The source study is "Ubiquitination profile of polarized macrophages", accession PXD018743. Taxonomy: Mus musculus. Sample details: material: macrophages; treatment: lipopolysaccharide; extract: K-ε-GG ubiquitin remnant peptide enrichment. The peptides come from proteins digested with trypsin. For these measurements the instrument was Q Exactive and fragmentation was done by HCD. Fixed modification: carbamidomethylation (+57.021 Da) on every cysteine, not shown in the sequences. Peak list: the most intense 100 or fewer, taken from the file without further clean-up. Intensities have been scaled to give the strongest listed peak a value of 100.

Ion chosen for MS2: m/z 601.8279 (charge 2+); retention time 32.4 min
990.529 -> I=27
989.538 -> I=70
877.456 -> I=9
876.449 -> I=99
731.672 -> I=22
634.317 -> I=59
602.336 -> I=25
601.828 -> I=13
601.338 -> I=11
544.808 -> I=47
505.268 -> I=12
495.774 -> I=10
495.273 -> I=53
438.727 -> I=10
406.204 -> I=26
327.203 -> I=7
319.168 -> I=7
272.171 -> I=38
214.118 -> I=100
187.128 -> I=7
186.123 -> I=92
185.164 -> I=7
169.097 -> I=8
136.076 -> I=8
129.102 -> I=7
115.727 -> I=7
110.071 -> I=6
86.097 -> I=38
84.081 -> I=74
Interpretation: NVIK[GG]EVSGSR
Reliability: 99%
Other contenders: none found
Calculated monoisotopic mass: 1201.6415 Da
Matched intensity: 73%
Taxon: Mus musculus
Order taken from the database: G8-R10
Labelled peaks: L/I immonium at 86.097, a2 at 186.123, a2 isotope at 187.128, b2 at 214.118, y3 at 319.168, b3 at 327.203, y4 at 406.204, y7++ at 438.727, y8++ at 495.273, y8++ isotope at 495.774, y5 at 505.268, y9++ at 544.808, prec++ at 601.828, y6 at 634.317, y7 at 876.449, y7 isotope at 877.456, y8 at 989.538